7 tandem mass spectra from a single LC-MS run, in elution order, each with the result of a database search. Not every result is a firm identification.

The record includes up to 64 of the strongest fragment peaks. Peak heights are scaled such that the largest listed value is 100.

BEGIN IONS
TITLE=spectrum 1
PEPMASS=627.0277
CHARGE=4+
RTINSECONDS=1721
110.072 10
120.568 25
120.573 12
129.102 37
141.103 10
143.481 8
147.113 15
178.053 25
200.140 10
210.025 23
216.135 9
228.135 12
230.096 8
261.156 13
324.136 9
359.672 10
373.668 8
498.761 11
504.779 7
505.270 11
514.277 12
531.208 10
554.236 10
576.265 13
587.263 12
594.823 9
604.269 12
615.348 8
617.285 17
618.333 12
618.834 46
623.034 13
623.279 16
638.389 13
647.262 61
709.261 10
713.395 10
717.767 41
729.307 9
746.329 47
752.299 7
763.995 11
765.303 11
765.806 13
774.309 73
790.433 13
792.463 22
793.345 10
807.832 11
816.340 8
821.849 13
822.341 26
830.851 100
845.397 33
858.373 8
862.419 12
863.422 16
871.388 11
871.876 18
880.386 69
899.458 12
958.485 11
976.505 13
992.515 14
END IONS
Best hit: SKDSNDVVILNSNSESTTGEENK plus a calcium ion in place of two protons (+37.947 Da), site not determined
Confidence: 40%
Alternatives: something unlisted 60%
Peak assignments: 830.85 -> y(15)^2+ | 774.31 -> y(14)^2+ | 880.39 -> y(16)^2+ | 647.26 -> b(6) | 746.33 -> b(7) | 717.77 -> y(13)^2+ | 129.10 -> y(1)-18 | 845.40 -> b(8) | 822.34 -> y(15)-17^2+ | 871.88 -> y(16)-17^2+ | 147.11 -> y(1) | 765.81 -> y(14)-17^2+ | 821.85 -> y(15)-18^2+ | 261.16 -> y(2) | 576.27 -> y(5) | 228.14 -> internal LN | 765.30 -> y(14)-18^2+ | 871.39 -> y(16)-18^2+ | 958.49 -> b(9) | 200.14 -> internal LN-28 | 709.26 -> y(13)-17^2+ | 216.14 -> b(2) | 729.31 -> b(7)-17 | 324.14 -> b(6)^2+ | 373.67 -> b(7)^2+

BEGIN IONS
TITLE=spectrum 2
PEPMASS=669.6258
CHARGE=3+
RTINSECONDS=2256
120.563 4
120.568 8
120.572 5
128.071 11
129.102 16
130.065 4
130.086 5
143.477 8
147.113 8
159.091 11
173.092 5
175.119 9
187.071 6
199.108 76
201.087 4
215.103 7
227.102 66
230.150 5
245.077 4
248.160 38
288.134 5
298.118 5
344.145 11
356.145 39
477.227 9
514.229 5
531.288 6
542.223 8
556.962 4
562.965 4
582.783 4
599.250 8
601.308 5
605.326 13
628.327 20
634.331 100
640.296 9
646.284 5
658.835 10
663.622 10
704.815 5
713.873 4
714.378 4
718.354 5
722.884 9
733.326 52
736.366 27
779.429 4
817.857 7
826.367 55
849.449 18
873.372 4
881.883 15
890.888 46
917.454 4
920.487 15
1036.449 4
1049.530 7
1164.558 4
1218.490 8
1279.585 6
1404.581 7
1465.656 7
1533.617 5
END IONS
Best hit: (+26.02)-AEEWGEDDEAIMKNDTK
Confidence: 85%
Alternatives: something unlisted 15%
Error: -1.0 ppm | Share of listed intensity explained: 69% | Protein match: Condensin complex subunit dpy-26 (dpy-26, G5EGE9) | Residues: 505-521
Peak assignments: 199.11 -> a(2) | 227.10 -> b(2) | 826.37 -> y(14)^2+ | 733.33 -> y(13)^2+ | 890.89 -> y(15)^2+ | 356.15 -> b(3) | 248.16 -> y(2) | 736.37 -> y(6) | 849.45 -> y(7) | 129.10 -> y(1)-18 | 881.88 -> y(15)-18^2+ | 920.49 -> y(8) | 605.33 -> y(5) | 159.09 -> imm W | 663.62 -> prec-18^3+ | 640.30 -> y(11)^2+ | 477.23 -> y(4) | 542.22 -> b(4) | 147.11 -> y(1) | 599.25 -> b(5) | 1049.53 -> y(9) | 1465.66 -> y(13) | 817.86 -> y(14)-17^2+ | 187.07 -> internal GE | 1279.59 -> y(11) | 230.15 -> y(2)-18 | 514.23 -> a(4) | 704.82 -> y(12)^2+ | 173.09 -> y(3)-18^2+ | 718.35 -> y(6)-18 | 130.09 -> y(1)-17 | 245.08 -> internal ED | 201.09 -> internal EA | 582.78 -> y(10)^2+ | 1164.56 -> y(10)

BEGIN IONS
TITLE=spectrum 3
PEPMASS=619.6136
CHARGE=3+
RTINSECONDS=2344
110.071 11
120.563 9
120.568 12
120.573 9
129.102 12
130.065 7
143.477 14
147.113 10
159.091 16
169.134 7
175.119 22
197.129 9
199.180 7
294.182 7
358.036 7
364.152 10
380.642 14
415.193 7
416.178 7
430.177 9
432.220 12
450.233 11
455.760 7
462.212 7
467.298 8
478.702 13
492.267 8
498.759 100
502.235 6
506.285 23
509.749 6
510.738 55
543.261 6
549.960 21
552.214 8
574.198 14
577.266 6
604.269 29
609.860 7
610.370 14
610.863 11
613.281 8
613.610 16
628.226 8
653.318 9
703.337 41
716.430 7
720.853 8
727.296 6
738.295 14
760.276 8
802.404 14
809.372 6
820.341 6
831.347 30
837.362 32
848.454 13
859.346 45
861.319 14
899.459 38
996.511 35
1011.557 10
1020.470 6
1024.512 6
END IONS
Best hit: NDNAHWVPPVVGDQER + an aluminium ion in place of three protons (+23.958 Da) (site open)
Confidence: 90%
Alternatives: nothing close
Protein match: Condensin complex subunit dpy-26 (dpy-26, G5EGE9) | Residues: 750-765
Peak assignments: 510.74 -> y(9)^2+ | 837.36 -> b(7) | 175.12 -> y(1) | 159.09 -> imm W | 613.61 -> prec-18^3+ | 738.30 -> b(6) | 432.22 -> y(3) | 110.07 -> imm H | 364.15 -> y(6)^2+ | 653.32 -> y(11)^2+ | 628.23 -> y(5) | 552.21 -> b(5) | 294.18 -> internal VPP | 415.19 -> y(3)-17 | 462.21 -> y(8)^2+ | 809.37 -> a(7) | 543.26 -> y(14)^3+ | 820.34 -> b(7)-17 | 1020.47 -> y(9) | 727.30 -> y(6)

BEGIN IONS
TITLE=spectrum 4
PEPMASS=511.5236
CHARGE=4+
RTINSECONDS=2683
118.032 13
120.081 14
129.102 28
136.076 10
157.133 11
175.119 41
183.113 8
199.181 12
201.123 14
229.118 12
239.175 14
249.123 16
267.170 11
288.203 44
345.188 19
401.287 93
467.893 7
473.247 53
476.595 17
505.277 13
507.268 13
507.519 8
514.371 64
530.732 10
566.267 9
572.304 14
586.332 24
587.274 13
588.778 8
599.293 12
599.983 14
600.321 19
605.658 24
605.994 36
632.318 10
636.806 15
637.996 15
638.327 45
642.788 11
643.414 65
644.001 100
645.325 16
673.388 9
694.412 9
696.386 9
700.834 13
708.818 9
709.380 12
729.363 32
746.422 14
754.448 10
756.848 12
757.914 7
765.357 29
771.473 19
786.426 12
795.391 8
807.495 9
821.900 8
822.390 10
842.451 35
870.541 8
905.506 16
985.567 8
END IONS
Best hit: IDDK(+57.02)DASQKDVQELLLR
Confidence: 35%
Alternatives: IDD(+57.02)KDASQKDVQELLLR 15%; IDDKD(+57.02)ASQKDVQELLLR 10%; IDDKDASQK(+57.02)DVQELLLR 10%; something unlisted 30%
Peak assignments under the best match: 644.00 -> y(16)^3+ | 401.29 -> y(3) | 643.41 -> y(5) | 514.37 -> y(4) | 288.20 -> y(2) | 175.12 -> y(1) | 605.99 -> y(15)^3+ iso1 | 765.36 -> b(13)^2+ | 605.66 -> y(15)^3+ | 771.47 -> y(6) | 636.81 -> b(11)^2+ | 201.12 -> a(2) | 587.27 -> b(10)^2+ | 507.27 -> prec-17^4+ | 700.83 -> b(12)^2+ | 229.12 -> b(2) | 756.85 -> b(13)-17^2+ | 754.45 -> y(6)-17 | 985.57 -> y(8) | 870.54 -> y(7) | 507.52 -> prec-17^4+ iso1 | 821.90 -> b(14)^2+ | 757.91 -> y(13)^2+

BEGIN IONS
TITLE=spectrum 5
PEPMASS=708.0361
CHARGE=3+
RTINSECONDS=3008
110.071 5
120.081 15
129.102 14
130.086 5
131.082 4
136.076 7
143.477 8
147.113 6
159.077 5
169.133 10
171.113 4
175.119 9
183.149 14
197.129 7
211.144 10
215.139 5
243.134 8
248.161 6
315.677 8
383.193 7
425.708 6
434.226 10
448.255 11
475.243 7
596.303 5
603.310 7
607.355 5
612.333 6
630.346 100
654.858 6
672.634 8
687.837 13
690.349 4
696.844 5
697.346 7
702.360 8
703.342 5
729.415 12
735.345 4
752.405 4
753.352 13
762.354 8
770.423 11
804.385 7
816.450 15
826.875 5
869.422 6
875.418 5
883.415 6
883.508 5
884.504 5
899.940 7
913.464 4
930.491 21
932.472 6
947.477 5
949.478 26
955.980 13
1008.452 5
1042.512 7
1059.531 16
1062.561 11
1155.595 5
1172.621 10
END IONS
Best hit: YK(+43.01)SGQFPVIENSVPVGETK
Confidence: 65%
Alternatives: (+43.01)-YKSGQFPVIENSVPVGETK 20%
Protein match: Condensin complex subunit capg-1 (capg-1, G5EFJ4) | Residues: 646-664
Peak assignments under the best match: 630.35 -> y(6) | 930.49 -> y(9) | 1059.53 -> y(10) | 120.08 -> imm F | 816.45 -> y(8) | 129.10 -> y(1)-18 | 729.42 -> y(7) | 169.13 -> internal PV-28 | 434.23 -> y(4) | 1172.62 -> y(11) | 243.13 -> internal IE | 315.68 -> y(6)^2+ | 702.36 -> prec-17^3+ | 1042.51 -> y(10)-17 | 197.13 -> internal PV | 697.35 -> b(12)^2+ | 136.08 -> imm Y | 383.19 -> internal PVGE | 248.16 -> y(2) | 932.47 -> b(8)-18 | 612.33 -> y(6)-18 | 147.11 -> y(1) | 1155.60 -> y(11)-17 | 215.14 -> internal IE-28 | 130.09 -> y(1)-17 | 913.46 -> y(9)-17

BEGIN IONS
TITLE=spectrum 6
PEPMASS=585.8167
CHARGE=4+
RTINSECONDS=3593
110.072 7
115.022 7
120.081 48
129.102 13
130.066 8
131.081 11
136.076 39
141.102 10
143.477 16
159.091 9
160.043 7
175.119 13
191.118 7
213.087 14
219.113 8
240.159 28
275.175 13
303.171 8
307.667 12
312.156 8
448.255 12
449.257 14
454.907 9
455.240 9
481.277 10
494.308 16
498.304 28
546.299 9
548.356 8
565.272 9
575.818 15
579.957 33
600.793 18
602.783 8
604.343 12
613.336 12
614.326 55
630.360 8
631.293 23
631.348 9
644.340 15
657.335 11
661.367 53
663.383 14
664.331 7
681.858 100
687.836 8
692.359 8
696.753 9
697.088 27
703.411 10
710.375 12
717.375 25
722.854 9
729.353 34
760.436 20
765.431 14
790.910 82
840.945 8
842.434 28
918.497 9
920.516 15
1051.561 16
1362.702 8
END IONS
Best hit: K(+57.02)AIQYVFAPDVMEKDFLLR
Confidence: 25%
Alternatives: (+57.02)-KAIQYVFAPDVMEKDFLLR 20%; something unlisted 55%
Peak assignments under the best match: 681.86 -> y(11)^2+ | 790.91 -> y(13)^2+ | 661.37 -> b(5) | 120.08 -> b(2)-18^2+ | 136.08 -> imm Y | 498.30 -> b(4) | 717.38 -> y(12)^2+ | 760.44 -> b(6) | 1051.56 -> y(8) | 644.34 -> b(5)-17 | 575.82 -> y(9)^2+ | 920.52 -> y(7) | 213.09 -> internal PD | 663.38 -> y(5) | 175.12 -> y(1) | 481.28 -> b(4)-17 | 455.24 -> y(11)^3+ iso1 | 454.91 -> y(11)^3+ | 312.16 -> internal PDV | 219.11 -> internal FA | 548.36 -> y(4) | 1362.70 -> y(11) | 191.12 -> internal FA-28

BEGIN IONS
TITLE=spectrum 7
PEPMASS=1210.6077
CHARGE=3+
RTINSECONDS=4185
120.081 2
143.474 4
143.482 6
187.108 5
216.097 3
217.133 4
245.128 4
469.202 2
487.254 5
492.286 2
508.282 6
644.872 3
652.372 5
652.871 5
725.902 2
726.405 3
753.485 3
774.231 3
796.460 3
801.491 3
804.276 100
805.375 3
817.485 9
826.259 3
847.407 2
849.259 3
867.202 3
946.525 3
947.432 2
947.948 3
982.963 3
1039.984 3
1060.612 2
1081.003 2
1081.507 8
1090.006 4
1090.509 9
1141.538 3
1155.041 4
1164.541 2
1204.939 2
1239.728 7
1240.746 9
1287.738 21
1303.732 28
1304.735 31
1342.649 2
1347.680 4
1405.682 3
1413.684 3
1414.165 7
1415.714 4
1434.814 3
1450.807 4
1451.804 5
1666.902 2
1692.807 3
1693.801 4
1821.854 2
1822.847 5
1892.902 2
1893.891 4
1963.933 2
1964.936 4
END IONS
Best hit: DVAN(+0.98)C(+57.02)LFTALSHSYLEAANTFPFIEPLVTLM(+15.99)K
Confidence: 60%
Alternatives: DVANC(+57.02)LFTALSHSYLEAAN(+0.98)TFPFIEPLVTLM(+15.99)K 5%; something unlisted 35%
Peak assignments under the best match: 1304.74 -> y(11) iso1 | 1303.73 -> y(11) | 817.49 -> y(7) | 1090.51 -> b(20)^2+ | 1081.51 -> b(20)-18^2+ | 508.28 -> y(4) | 1822.85 -> b(16) | 1451.80 -> y(12) iso1 | 187.11 -> a(2) | 487.25 -> internal PFIE | 652.37 -> y(11)^2+ | 652.87 -> y(11)^2+ iso1 | 1693.80 -> b(15) | 1450.81 -> y(12) | 1155.04 -> b(21)-18^2+ | 1964.94 -> b(18) | 1893.89 -> b(17) | 946.53 -> y(8) | 726.41 -> y(12)^2+ iso1 | 1039.98 -> b(19)^2+ | 982.96 -> b(18)^2+ | 1204.94 -> prec-17^3+ | 1342.65 -> b(24)^2+ | 725.90 -> y(12)^2+ | 120.08 -> imm F | 947.43 -> b(17)^2+ | 847.41 -> b(15)^2+

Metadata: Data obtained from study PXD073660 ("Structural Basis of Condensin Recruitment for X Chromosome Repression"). Taxonomy: Caenorhabditis elegans. The study asks how the C. elegans dosage compensation condensin IDC is recruited to the X chromosomes and identifies SDC-3 as an adaptor binding the DPY-27 elbow. Purified recombinant condensin IDC subcomplexes and SDC-3 fragments were cross-linked with BS3 and analysed by cross-linking mass spectrometry to support cryo-EM structural modelling. Conditions of this sample: treatment: BS3 cross-linking; dose: 0.5 mM BS3; extract: in-gel trypsin digest of cross-linked bands. Digestion protease: trypsin. Instrument | Orbitrap Ascend.